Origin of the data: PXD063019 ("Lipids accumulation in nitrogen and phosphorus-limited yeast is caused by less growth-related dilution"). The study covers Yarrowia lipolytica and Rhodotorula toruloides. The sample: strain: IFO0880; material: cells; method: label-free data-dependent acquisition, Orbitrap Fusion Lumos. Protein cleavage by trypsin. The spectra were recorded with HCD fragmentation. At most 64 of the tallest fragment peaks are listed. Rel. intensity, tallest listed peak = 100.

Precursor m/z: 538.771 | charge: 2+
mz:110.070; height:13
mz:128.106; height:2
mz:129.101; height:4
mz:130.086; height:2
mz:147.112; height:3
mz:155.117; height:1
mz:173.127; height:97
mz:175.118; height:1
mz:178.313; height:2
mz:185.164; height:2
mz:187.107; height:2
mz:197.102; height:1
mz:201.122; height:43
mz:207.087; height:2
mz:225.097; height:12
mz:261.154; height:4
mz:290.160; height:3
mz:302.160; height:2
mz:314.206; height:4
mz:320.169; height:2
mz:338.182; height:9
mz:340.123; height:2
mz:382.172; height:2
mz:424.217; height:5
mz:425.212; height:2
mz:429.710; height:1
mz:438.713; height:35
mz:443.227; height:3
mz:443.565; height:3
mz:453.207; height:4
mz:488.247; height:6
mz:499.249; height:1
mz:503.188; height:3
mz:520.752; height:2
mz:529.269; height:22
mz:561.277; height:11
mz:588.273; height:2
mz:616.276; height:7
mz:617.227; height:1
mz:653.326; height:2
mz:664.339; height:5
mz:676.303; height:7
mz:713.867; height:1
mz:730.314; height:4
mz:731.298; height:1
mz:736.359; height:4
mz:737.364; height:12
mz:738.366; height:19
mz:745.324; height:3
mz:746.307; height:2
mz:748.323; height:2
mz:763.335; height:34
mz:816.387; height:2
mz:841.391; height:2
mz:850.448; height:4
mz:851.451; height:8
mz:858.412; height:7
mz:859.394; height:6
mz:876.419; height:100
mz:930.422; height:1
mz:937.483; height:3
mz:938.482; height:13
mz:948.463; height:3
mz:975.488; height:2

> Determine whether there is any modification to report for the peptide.
Nope.

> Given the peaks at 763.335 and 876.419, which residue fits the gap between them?
A residue mass of 113.084, that of leucine or isoleucine (L/I), matches the observed gap of 113.084.

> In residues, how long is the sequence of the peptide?
9 residues long.

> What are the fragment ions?
147.11 → y1 +K
261.15 → y2 +N
424.22 → y3 +Y
561.28 → y4 +H
676.30 → y5 +D
763.34 → y6 +S
382.17 → y6 2+
876.42 → y7 +L
438.71 → y7 2+
975.49 → y8 +V
488.25 → y8 2+
201.12 → b2 +TV
314.21 → b3 +L
653.33 → b6 +SDH
816.39 → b7 +Y
930.42 → b8 +N
129.10 → y1-H2O
130.09 → y1-NH3
745.32 → y6-H2O
746.31 → y6-NH3
858.41 → y7-H2O
859.39 → y7-NH3
429.71 → y7-H2O 2+
173.13 → a2
340.12 → int. SDH
453.21 → int. LSDH
503.19 → int. SDHY
110.07 → immonium H

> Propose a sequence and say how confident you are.
TVLSDHYNK
Posterior probability: 0.99

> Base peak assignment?
Ion: y7. m/z: 876.419. Corresponds to the last 7 residues (LSDHYNK), charge 1+.

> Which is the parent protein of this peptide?
ATP-dependent RNA helicase (Rt10032_c06g2834, A0A511KEL6, Rhodotorula toruloides), residues 598 to 606 (not unique: other genes encoding it, 2).